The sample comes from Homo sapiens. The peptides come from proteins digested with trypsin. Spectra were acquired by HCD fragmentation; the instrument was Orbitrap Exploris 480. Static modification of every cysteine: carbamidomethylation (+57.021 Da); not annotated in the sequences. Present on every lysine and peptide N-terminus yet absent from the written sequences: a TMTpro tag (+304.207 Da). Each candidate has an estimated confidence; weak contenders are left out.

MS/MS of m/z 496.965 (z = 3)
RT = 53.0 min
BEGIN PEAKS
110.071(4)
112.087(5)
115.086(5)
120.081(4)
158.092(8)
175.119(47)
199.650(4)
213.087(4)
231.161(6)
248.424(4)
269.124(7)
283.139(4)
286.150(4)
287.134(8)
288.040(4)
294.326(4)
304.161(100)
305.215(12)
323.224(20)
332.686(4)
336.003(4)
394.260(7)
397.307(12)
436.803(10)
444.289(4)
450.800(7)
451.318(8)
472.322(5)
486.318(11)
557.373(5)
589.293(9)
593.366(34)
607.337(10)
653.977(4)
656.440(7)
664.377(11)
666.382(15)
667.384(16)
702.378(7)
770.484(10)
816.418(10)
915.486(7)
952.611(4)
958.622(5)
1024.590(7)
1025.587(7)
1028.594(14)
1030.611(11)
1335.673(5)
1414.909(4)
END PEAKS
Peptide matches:
#1 RLVNIAVDER (99%)
Modifications: only the fixed ones
Elemental formula: C58[13C]7H114N18[15N]2O19
Backbone bonds with an ion: 8 of 9
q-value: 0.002
Protein: Cartilage acidic protein 1 (CRTAC1, Q9NQ79)
Position in protein: 91-100
Species: Homo sapiens
Ion assignments:
304.16 y2
175.12 y1
593.37 b8^2
305.22 cleaved tag
486.32 b6^2
816.42 y7
770.48 b4-NH3
589.29 y5
287.13 y2-NH3
158.09 y1-NH3
915.49 y8
450.80 b5^2
394.26 b4^2
702.38 y6
656.44 b3-NH3
231.16 b1^2
557.37 b2-NH3
112.09 R-NH3 immonium
286.15 y2-H2O